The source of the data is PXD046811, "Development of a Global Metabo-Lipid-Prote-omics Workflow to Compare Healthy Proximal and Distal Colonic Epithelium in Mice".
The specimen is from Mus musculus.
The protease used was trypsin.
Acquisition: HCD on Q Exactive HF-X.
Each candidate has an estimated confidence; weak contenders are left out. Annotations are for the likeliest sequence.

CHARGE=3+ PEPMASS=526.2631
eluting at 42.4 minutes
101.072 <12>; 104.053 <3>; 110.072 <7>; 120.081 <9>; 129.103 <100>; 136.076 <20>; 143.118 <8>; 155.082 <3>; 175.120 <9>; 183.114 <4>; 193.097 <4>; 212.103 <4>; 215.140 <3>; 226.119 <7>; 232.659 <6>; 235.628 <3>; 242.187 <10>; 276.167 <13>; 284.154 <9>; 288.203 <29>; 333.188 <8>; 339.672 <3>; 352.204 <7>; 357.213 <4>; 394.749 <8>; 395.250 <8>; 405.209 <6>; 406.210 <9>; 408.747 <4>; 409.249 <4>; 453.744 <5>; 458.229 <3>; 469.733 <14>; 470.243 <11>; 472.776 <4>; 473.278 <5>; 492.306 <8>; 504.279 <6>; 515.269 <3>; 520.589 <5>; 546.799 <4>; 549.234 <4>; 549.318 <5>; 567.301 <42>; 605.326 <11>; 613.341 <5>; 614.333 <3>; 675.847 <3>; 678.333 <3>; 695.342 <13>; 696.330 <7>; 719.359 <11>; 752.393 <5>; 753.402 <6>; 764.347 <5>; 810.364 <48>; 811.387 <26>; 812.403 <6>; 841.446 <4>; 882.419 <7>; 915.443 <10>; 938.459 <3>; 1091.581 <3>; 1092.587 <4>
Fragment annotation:
* 175.120 = y1 +R
* 276.167 = y2 +T
* 333.188 = y3 +G
* 470.243 = y4 +H
* 235.628 = y4++
* 567.301 = y5 +P
* 284.154 = y5++
* 915.443 = y8 +GYQ
* 458.229 = y8++
* 696.330 = y12++
* 719.359 = b7
* 882.419 = b8 +Y
* 678.333 = y6-NH3
* 339.672 = y6-NH3++
* 520.589 = precursor-NH3+++
* 101.072 = immonium Q
* 104.053 = immonium M
* 110.072 = immonium H
* 136.076 = immonium Y
Rank 1: KGTMMIGYQPHGTR (confident, 99%)
PTMs: none; Chemical formula: C67H109N21O19S2; Calculated monoisotopic mass: 1575.7650 Da; Matched intensity: 30%; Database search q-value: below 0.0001; Precursor neutral mass: 1575.767 Da; Stretches of unproven order: K1-G2, T3-I6